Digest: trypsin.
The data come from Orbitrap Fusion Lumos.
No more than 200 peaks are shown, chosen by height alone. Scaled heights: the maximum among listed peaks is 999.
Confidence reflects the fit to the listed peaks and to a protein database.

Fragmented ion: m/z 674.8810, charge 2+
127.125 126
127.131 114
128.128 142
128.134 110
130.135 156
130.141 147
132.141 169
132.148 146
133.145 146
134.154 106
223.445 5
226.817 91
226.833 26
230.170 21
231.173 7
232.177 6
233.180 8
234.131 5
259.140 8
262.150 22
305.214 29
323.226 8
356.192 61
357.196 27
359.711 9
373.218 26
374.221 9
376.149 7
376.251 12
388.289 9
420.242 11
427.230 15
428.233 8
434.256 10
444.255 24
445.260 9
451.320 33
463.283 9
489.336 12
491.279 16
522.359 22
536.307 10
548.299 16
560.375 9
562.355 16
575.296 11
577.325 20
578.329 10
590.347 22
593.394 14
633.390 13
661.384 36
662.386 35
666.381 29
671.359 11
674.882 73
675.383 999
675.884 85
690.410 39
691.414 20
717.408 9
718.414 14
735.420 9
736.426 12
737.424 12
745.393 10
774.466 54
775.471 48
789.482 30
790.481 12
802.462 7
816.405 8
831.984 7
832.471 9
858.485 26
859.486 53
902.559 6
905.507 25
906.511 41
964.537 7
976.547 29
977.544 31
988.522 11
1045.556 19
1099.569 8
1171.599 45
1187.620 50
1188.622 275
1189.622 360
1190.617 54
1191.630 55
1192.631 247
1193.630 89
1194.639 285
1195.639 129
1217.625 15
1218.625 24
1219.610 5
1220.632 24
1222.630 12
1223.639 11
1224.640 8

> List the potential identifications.
- [TMTpro]-GEGLLMAPTR 99%

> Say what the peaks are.
373.218 y3 +PTR
444.255 y4 +A
575.296 y5 +M
858.485 y8 +GLL
491.279 b2 +[TMTpro]-GE
548.299 b3 +G
661.384 b4 +L
774.466 b5 +L
905.507 b6 +M
976.547 b7 +A
259.140 y2-NH3
356.192 y3-NH3
427.230 y4-NH3
671.359 y6-NH3
463.283 a2
633.390 a4
674.882 precursor++
305.214 whole tag
127.125 tag reporter
127.131 tag reporter
128.128 tag reporter
128.134 tag reporter
130.135 tag reporter
130.141 tag reporter
132.141 tag reporter
132.148 tag reporter
133.145 tag reporter
134.154 tag reporter
357.196 y3-NH3 M+1
374.221 y3 M+1
428.233 y4-NH3 M+1
445.260 y4 M+1
775.471 b5 M+1
977.544 b7 M+1

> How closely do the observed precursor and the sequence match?
The expected m/z is 674.8825, making the error -2.3 ppm.